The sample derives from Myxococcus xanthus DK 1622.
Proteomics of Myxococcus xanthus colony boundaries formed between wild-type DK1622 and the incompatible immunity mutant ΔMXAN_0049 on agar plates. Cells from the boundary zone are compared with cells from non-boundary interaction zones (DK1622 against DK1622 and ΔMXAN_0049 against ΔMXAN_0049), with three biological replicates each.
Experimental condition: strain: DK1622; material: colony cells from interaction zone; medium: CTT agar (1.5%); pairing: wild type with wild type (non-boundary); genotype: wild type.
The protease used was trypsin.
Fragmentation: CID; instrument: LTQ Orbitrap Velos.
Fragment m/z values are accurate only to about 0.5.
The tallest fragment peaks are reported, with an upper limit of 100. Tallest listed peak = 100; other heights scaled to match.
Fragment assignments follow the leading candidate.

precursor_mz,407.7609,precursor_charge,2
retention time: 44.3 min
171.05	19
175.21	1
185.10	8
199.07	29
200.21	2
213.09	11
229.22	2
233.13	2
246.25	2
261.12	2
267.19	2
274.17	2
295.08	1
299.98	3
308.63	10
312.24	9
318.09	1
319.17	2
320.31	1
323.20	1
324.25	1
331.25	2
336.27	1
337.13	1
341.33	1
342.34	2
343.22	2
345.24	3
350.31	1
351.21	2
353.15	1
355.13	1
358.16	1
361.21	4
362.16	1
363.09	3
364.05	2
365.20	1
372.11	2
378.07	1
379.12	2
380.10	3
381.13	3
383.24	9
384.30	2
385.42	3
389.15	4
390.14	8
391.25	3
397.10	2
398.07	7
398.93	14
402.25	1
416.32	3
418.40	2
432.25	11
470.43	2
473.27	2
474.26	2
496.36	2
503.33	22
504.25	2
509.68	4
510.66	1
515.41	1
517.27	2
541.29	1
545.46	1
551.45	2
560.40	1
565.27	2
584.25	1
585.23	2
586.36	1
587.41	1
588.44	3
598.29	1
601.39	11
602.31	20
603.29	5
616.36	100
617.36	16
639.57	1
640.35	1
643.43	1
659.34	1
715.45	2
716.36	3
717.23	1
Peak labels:
y2: 274.17
y3: 345.24
y4: 432.25
y5: 503.33
y6: 616.36
y6^2+: 308.63
b2: 199.07
b3: 312.24
b4: 383.24
a2: 171.05
prec-18^2+: 398.93
b4 iso1: 384.30
y5 iso1: 504.25
y6 iso1: 617.36
Candidates, best first:
1) VVIASAVR, probability 99%
Modifications: none | Mass error: +0.0 ppm | Matched intensity: 56% | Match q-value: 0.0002 | Order taken from the database: V7-R8